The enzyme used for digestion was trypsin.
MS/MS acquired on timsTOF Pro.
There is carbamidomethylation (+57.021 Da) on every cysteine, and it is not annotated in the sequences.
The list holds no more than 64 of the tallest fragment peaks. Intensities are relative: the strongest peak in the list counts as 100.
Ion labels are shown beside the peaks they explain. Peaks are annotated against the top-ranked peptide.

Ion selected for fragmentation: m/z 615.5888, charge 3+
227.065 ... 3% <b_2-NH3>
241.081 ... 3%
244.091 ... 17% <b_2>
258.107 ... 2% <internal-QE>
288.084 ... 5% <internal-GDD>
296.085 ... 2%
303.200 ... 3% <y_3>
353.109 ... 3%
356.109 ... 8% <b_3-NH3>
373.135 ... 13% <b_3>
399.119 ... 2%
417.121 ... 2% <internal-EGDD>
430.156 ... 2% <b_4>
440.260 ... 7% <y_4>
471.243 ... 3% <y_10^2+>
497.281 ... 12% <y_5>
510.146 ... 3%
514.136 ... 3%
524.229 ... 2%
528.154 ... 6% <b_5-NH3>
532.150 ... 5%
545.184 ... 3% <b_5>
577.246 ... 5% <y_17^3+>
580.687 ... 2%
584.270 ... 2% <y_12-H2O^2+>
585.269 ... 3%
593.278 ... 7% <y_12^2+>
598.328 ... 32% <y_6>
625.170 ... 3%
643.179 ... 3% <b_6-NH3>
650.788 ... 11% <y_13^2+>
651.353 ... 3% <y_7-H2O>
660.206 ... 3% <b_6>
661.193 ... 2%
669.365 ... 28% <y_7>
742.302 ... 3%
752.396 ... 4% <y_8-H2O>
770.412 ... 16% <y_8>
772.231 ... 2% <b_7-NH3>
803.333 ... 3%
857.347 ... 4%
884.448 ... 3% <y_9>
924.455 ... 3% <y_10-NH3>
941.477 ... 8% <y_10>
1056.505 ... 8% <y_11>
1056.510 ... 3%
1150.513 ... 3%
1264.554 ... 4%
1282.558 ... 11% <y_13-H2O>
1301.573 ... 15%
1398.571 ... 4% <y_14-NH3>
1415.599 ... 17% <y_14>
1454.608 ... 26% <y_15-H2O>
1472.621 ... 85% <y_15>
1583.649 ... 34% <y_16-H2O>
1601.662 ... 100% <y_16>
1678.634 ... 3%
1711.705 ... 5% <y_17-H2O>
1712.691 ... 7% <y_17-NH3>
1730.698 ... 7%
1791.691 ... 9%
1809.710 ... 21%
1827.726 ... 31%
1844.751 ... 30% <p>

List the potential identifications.
- DQEGDDEDGNTATGHGVK (99%)